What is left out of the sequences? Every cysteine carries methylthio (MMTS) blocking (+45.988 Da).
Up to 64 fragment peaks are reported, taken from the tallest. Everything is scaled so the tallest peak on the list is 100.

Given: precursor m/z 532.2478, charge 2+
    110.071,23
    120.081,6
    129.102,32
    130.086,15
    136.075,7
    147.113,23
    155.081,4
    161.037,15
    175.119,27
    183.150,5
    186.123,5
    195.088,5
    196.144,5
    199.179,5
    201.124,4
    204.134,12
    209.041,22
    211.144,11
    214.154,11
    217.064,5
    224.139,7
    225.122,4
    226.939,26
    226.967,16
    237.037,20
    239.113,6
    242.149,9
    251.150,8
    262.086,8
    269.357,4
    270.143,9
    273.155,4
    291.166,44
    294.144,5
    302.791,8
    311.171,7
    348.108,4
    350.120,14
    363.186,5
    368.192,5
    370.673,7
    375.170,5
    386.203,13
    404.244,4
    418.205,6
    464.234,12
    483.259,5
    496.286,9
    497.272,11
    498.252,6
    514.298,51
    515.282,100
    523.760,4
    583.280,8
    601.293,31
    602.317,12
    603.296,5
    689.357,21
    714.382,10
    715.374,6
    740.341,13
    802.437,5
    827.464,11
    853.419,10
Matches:
* SCLIHTSEK | 99%
Modifications: only the fixed ones
Formula: C43H74N12O15S2
Mass error: -2.6 ppm
Source protein: Zinc transporter ZIP6 (SLC39A6, Q13433)
Residues: 302-310
Precursor neutral mass: 1062.481 Da
Labelled peaks: imm H 110.071; y1-H2O 129.102; y1-NH3 130.086; y1 147.113; a2 209.041; b2 237.037; b3 350.120; y3 363.186; y4 464.234; y5-H2O 583.280; y5 601.293; y6 714.382; y7 827.464

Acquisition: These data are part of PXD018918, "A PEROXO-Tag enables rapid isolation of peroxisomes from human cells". Material from Homo sapiens was analysed. The sample: strain: HEK293T; material: whole-cell lysate; extract: none (whole-cell digest); pool: Control-PEROXO and HA-PEROXO cells combined, high pH fractionated. Digestion protease: trypsin. Source instrument: Q Exactive HF-X.